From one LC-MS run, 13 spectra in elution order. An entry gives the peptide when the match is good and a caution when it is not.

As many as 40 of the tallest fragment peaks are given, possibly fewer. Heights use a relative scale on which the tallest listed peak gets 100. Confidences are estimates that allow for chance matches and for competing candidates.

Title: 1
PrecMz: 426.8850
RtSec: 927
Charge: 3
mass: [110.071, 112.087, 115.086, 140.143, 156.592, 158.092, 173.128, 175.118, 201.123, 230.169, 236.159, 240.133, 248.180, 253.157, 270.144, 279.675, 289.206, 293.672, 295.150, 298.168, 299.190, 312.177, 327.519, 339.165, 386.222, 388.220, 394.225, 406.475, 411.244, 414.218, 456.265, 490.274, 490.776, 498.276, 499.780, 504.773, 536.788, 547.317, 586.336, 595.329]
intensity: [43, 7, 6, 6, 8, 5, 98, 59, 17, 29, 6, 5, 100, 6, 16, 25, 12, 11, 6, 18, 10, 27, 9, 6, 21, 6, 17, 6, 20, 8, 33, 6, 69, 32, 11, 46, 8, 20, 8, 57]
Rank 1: [TMT6plex]-SLSS[Phospho]PSVHR, tentative, 60%; alternatively [TMT6plex]-S[Phospho]LSSPSVHR, doubtful, 20%; alternatively [TMT6plex]-SLS[Phospho]SPSVHR, doubtful, 15%
Positional isomers that this scan does not fully resolve.
Assignments (best match):
175.118,y1 +R
312.177,y2 +H
156.592,y2++
411.244,y3 +V
498.276,y4 +S
595.329,y5 +P
298.168,y5++
158.092,y1-NH3
295.150,y2-NH3
586.336,b4-H3PO4
289.206,a1
394.225,precursor-H3PO4+++
110.071,immonium H
112.087,immonium R-NH3
230.169,whole tag

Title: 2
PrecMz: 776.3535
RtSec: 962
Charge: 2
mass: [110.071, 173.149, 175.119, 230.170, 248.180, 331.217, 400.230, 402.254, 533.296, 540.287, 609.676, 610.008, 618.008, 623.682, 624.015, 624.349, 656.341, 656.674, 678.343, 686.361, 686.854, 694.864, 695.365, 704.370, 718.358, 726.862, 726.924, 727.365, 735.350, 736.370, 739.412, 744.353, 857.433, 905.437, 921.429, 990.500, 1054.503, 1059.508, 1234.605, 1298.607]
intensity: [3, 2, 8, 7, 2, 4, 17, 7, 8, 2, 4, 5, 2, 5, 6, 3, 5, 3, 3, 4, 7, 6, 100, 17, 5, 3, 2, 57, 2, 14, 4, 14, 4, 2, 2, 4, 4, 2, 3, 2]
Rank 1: [TMT6plex]-TAMPHM[Oxidation]AS[Phospho]PQR, fairly confident, 95%
Matched intensity: 37%
Assignments:
175.119,y1 +R
400.230,y3 +PQ
331.217,b1 +[TMT6plex]-T
402.254,b2 +A
533.296,b3 +M
540.287,y5-H3PO4
921.429,y8-H3PO4
1054.503,b8-H3PO4
727.365,precursor-H3PO4++
744.353,precursor-CH4SO++
110.071,immonium H
230.170,whole tag

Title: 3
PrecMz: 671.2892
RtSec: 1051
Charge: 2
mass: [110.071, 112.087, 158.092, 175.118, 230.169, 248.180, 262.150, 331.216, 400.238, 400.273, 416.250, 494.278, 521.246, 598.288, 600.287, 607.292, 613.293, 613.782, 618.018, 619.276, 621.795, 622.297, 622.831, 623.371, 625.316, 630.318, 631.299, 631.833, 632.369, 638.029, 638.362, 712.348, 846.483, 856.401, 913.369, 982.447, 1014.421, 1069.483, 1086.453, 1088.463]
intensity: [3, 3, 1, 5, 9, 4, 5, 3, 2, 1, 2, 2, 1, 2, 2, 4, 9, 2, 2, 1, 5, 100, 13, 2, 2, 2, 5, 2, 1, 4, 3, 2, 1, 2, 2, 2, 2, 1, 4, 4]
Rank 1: [TMT6plex]-TYMSSGGS[Phospho]SR, fairly confident, 90%; alternatively [TMT6plex]-TYMSS[Phospho]GGSSR, doubtful, 5%
Positional isomers that this scan does not fully resolve.
Matched intensity: 63%
Assignments (best match):
175.118,y1 +R
262.150,y2 +S
331.216,b1 +[TMT6plex]-T
494.278,b2 +Y
625.316,b3 +M
712.348,b4 +S
856.401,b6 +SG
158.092,y1-NH3
619.276,y7-H3PO4
913.369,y9-H3PO4
982.447,b8-H3PO4
1069.483,b9-H3PO4
622.297,precursor-H3PO4++
112.087,immonium R-NH3
230.169,whole tag

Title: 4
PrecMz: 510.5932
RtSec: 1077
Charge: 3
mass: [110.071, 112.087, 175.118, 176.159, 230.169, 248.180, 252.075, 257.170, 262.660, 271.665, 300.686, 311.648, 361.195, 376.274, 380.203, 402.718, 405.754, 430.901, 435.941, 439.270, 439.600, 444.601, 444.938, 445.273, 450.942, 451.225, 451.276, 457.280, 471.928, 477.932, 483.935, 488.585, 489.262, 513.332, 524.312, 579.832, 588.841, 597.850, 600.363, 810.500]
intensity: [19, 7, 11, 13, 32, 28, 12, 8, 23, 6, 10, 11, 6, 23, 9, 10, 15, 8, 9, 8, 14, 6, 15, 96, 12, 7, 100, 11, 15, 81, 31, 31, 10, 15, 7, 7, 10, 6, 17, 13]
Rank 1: [TMT6plex]-S[Phospho]RS[Phospho]PLSHK[TMT6plex], confident, 99%
Matched intensity: 33%
Assignments:
376.274,y1 +K[TMT6plex]
513.332,y2 +H
257.170,y2++
600.363,y3 +S
300.686,y3++
810.500,y5 +PL
405.754,y5++
311.648,b3-H3PO4++
477.932,precursor-H3PO4+++
110.071,immonium H
112.087,immonium R-NH3
230.169,whole tag

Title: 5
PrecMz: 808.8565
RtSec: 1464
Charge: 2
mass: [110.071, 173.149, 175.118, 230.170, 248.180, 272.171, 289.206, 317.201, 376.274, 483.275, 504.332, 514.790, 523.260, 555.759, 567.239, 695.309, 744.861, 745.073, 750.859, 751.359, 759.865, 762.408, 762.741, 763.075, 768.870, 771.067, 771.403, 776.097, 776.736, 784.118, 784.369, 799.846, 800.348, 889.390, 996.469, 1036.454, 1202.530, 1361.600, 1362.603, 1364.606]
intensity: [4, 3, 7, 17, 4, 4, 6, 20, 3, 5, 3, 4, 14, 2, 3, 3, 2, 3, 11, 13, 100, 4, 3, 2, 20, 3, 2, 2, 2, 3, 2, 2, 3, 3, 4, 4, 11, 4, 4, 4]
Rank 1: [TMT6plex]-SPS[Phospho]FGHGDNFSR, fairly confident, 95%
Matched intensity: 65%
Assignments:
175.118,y1 +R
523.260,y4 +NFS
695.309,y6 +GD
889.390,y8 +GH
1036.454,y9 +F
317.201,b1 +[TMT6plex]-S
1202.530,y11-H3PO4
483.275,b3-H3PO4
996.469,b8-H3PO4
555.759,b9-H3PO4++
289.206,a1
759.865,precursor-H3PO4++
799.846,precursor-H2O++
800.348,precursor-NH3++
110.071,immonium H
230.170,whole tag

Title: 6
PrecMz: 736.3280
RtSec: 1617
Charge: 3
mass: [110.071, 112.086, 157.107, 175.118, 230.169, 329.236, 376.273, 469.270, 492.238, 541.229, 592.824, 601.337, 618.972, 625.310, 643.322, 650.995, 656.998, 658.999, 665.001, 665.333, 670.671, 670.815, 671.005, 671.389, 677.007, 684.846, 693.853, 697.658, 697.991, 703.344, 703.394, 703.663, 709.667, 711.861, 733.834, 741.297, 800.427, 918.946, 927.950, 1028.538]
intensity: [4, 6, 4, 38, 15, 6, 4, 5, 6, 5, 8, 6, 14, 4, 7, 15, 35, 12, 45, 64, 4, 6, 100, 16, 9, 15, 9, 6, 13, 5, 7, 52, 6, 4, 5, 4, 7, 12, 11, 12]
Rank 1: [TMT6plex]-VGGLDEIDRS[Phospho]DS[Phospho]RQDR, fairly confident, 90%
Matched intensity: 33%
Assignments:
175.118,y1 +R
741.297,y5
329.236,b1 +[TMT6plex]-V
671.389,b5
800.427,b6 +E
1028.538,b8 +ID
592.824,b9++ +R
733.834,b11++ +S[Phospho]D
157.107,y1-H2O
643.322,y5-H3PO4
541.229,y8-H3PO4++
684.846,b11-H3PO4++
703.663,precursor-H3PO4+++
112.086,immonium R-NH3
230.169,whole tag

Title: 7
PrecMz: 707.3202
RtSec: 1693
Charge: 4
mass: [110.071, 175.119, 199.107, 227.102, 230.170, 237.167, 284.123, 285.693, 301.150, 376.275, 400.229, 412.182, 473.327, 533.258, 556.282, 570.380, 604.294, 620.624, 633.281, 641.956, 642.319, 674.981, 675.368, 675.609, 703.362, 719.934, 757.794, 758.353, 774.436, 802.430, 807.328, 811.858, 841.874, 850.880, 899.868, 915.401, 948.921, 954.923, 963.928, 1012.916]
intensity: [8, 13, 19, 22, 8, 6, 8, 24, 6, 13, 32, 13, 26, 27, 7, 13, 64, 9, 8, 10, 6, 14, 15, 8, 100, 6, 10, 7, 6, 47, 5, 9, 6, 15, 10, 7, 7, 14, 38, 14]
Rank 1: [TMT6plex]-GMDAVVPEGQVGSQDSDRDSS[Phospho]PQR, leaning, 75%; alternatively [TMT6plex]-GMDAVVPEGQVGSQDSDRDS[Phospho]SPQR, doubtful, 15%
Positional isomers that this scan does not fully resolve.
Assignments (best match):
175.119,y1 +R
400.229,y3 +PQ
757.794,y13++
807.328,y14++ +V
899.868,y16++ +GQ
1012.916,y18++ +PE
675.609,y18+++
533.258,b3 +[TMT6plex]-GMD
604.294,b4 +A
703.362,b5 +V
802.430,b6 +V
556.282,y5-H3PO4
850.880,y16-H3PO4++
915.401,y17-H3PO4++
963.928,y18-H3PO4++
675.368,a5
774.436,a6
199.107,internal PE-CO
227.102,internal PE
284.123,internal PEG
412.182,internal PEGQ
230.170,whole tag

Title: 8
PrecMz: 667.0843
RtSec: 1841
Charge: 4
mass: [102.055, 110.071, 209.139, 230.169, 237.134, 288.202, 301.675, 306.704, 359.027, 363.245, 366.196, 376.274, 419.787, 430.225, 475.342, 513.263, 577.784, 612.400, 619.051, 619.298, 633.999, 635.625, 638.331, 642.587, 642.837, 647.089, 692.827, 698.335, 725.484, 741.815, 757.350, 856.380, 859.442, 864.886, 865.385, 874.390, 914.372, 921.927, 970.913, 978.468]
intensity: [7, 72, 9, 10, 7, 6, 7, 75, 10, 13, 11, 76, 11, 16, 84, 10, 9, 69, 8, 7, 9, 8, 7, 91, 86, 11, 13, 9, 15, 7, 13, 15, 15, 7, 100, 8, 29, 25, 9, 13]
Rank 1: [TMT6plex]-TRDEQPS[Phospho]ETEETDIIHVK[TMT6plex], confident, 98%
Matched intensity: 89%
Assignments:
376.274,y1 +K[TMT6plex]
475.342,y2 +V
612.400,y3 +H
306.704,y3++
725.484,y4 +I
363.245,y4++
419.787,y5++ +I
301.675,b3++ +[TMT6plex]-TRD
366.196,b4++ +E
859.442,b5 +Q
430.225,b5++
741.815,b10++
914.372,b13++ +ETD
970.913,b14++ +I
513.263,b7-H3PO4++
577.784,b8-H3PO4++
692.827,b10-H3PO4++
757.350,b11-H3PO4++
865.385,b13-H3PO4++
921.927,b14-H3PO4++
978.468,b15-H3PO4++
642.587,precursor-H3PO4++++
209.139,internal HV-CO
237.134,internal HV
102.055,immonium E
110.071,immonium H
230.169,whole tag
642.837,precursor-H3PO4++++ isotope

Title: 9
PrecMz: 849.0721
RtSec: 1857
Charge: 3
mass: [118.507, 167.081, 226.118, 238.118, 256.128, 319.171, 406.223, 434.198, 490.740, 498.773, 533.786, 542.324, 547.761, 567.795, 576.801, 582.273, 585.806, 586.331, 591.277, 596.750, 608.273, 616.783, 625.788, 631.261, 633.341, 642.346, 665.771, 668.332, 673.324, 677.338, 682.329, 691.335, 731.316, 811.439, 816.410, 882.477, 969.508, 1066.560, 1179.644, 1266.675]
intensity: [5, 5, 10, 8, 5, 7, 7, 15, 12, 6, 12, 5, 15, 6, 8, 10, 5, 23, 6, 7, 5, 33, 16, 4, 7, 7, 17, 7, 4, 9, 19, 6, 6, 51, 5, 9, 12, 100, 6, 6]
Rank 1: [TMT6plex]-RSS[Phospho]TGS[Phospho]LNSSLPSAPQPAVGSR, tentative, 45%; alternatively [TMT6plex]-RS[Phospho]STGS[Phospho]LNSSLPSAPQPAVGSR, doubtful, 30%; alternatively [TMT6plex]-RSST[Phospho]GS[Phospho]LNSSLPSAPQPAVGSR, doubtful, 10%; alternatively [TMT6plex]-RSS[Phospho]T[Phospho]GSLNSSLPSAPQPAVGSR, doubtful, 5%
Positional isomers that this scan does not fully resolve.
Assignments (best match):
319.171,y3 +GSR
586.331,y6 +PAV
811.439,y8 +PQ
406.223,y8++
882.477,y9 +A
969.508,y10 +S
1066.560,y11 +P
533.786,y11++
1179.644,y12 +L
1266.675,y13 +S
596.750,b8++
542.324,b3-H3PO4
434.198,b6-H3PO4++
490.740,b7-H3PO4++
547.761,b8-H3PO4++
591.277,b9-H3PO4++
631.261,b9-H2O++
691.335,b11-H3PO4++
731.316,b11-H2O++
816.410,precursor-H3PO4+++
226.118,internal PQ
238.118,internal PSA-H2O
256.128,internal PSA

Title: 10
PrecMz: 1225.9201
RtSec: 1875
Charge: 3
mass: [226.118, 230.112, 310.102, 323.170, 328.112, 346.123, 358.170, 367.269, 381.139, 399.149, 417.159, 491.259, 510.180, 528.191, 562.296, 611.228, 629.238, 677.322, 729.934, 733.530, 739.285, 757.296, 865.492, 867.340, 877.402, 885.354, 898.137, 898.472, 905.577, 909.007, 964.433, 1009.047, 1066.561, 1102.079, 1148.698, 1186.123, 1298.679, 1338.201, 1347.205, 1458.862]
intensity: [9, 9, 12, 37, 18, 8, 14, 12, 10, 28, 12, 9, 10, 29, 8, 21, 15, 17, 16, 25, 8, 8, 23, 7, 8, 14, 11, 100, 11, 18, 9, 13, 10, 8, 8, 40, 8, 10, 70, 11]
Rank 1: [Acetyl]-SSEAET[Phospho]QQPPQPAADAESPSSPAAAATAGDK[TMT6plex]K[TMT6plex], tentative, 60%; alternatively [Acetyl]-S[Phospho]SEAETQQPPQPAADAESPSSPAAAATAGDK[TMT6plex]K[TMT6plex], doubtful, 20%; alternatively [Acetyl]-SS[Phospho]EAETQQPPQPAADAESPSSPAAAATAGDK[TMT6plex]K[TMT6plex], doubtful, 20%
Positional isomers that this scan does not fully resolve.
Assignments (best match):
733.530,y2 +K[TMT6plex]K[TMT6plex]
367.269,y2++
905.577,y4 +GD
1148.698,y7 +ATA
1458.862,y11
729.934,y11++
865.492,y14++ +PSS
909.007,y15++ +S
1009.047,y17++ +AE
1066.561,y18++ +D
1102.079,y19++ +A
1186.123,y21++ +PA
1298.679,y23++ +PQ
1347.205,y24++ +P
346.123,b3 +[Acetyl]-SSE
417.159,b4 +A
1338.201,y24-H2O++
328.112,b3-H2O
399.149,b4-H2O
528.191,b5-H2O
629.238,b6-H3PO4
757.296,b7-H3PO4
885.354,b8-H3PO4
226.118,internal QP
230.112,internal TAG
323.170,internal QPP
491.259,internal PPQPA
562.296,internal PPQPAA

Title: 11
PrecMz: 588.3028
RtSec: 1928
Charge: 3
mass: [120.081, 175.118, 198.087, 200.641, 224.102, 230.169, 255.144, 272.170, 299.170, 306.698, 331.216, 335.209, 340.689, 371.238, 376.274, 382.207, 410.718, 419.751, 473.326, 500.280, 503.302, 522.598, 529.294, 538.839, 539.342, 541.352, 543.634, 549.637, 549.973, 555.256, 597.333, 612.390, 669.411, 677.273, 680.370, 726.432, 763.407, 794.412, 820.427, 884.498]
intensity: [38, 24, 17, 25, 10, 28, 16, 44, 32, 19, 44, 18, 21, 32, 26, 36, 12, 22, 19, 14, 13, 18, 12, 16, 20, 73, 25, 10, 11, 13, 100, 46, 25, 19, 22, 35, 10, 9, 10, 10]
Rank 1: [TMT6plex]-TPLAGGTGTT[Phospho]PEVPR, confident, 98%
Matched intensity: 57%
Assignments:
175.118,y1 +R
272.170,y2 +P
371.238,y3 +V
500.280,y4 +E
597.333,y5 +P
299.170,y5++
331.216,b1 +[TMT6plex]-T
541.352,b3 +PL
612.390,b4 +A
669.411,b5 +G
726.432,b6 +G
884.498,b8 +TG
255.144,y2-NH3
680.370,y6-H3PO4
340.689,y6-H3PO4++
230.169,whole tag

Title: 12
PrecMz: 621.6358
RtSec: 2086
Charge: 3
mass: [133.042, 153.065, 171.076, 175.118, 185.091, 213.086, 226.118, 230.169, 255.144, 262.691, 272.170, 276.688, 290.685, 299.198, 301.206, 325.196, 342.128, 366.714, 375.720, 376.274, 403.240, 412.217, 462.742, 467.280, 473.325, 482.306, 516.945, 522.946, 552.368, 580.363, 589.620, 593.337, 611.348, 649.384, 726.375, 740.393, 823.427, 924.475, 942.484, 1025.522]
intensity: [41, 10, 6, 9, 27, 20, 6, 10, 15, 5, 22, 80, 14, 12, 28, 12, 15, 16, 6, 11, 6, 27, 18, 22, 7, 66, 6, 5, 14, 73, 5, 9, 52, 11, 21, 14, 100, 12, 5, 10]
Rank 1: [TMT6plex]-APS[Phospho]IC[Carbamidomethyl]TTPDEPIPR, confident, 99%
Matched intensity: 73%
Assignments:
175.118,y1 +R
272.170,y2 +P
482.306,y4 +PI
611.348,y5 +E
726.375,y6 +D
823.427,y7 +P
412.217,y7++
924.475,y8 +T
462.742,y8++
1025.522,y9 +T
301.206,b1 +[TMT6plex]-A
255.144,y2-NH3
593.337,y5-H2O
467.280,b3-H3PO4
580.363,b4-H3PO4
740.393,b5-H3PO4
942.484,b7-H3PO4
185.091,internal PD-CO
213.086,internal PD
342.128,internal PDE
133.042,immonium C(cam)
230.169,whole tag

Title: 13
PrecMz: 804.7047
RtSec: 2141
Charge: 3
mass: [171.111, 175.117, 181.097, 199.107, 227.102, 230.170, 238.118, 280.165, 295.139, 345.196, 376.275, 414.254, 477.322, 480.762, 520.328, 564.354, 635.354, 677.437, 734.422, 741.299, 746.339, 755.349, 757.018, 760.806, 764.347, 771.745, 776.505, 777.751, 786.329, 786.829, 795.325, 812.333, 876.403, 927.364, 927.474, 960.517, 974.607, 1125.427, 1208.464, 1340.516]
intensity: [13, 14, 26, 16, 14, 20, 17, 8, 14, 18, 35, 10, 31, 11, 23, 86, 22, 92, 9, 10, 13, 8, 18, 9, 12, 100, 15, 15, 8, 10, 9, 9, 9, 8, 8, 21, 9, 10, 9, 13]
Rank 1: [TMT6plex]-TS[Phospho]QDADS[Phospho]ETGGPTVLSTK[TMT6plex], leaning, 65%; alternatively [TMT6plex]-T[Phospho]SQDADS[Phospho]ETGGPTVLSTK[TMT6plex], doubtful, 25%
Positional isomers that this scan does not fully resolve.
Assignments (best match):
376.275,y1 +K[TMT6plex]
477.322,y2 +T
564.354,y3 +S
677.437,y4 +L
776.505,y5 +V
974.607,y7 +PT
741.299,b4
812.333,b5 +A
927.364,b6 +D
1125.427,b8-H3PO4
1340.516,b11-H3PO4
171.111,internal PT-CO
181.097,internal PT-H2O
199.107,internal PT
230.170,whole tag

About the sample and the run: Derived from Danio rerio. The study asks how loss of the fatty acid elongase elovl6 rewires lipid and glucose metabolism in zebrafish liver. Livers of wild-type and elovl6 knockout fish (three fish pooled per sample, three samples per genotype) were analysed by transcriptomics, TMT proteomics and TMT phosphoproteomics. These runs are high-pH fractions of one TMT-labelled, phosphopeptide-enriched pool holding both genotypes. Proteolysis was carried out with trypsin. Precursors were fragmented using HCD; instrument: Q Exactive Plus.